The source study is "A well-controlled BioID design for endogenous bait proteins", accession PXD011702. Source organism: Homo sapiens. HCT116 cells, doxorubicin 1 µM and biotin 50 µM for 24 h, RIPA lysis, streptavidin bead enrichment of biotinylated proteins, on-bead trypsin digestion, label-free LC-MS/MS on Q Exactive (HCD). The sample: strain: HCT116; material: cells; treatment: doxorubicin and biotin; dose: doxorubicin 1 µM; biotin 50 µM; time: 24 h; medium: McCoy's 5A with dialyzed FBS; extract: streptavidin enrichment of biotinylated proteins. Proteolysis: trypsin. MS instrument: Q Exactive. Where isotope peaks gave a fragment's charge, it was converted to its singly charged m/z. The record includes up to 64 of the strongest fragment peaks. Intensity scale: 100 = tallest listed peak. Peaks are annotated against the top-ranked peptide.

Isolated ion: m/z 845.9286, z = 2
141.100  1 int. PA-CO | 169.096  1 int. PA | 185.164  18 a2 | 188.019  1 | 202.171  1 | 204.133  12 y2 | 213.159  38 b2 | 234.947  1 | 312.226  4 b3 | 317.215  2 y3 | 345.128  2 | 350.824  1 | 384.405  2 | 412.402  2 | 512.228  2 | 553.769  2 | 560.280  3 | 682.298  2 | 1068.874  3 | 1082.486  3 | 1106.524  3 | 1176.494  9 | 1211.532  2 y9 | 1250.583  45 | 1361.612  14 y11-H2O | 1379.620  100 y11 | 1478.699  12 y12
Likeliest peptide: LVVPATQC(gsh)GSLIGK
Probability correct: 35%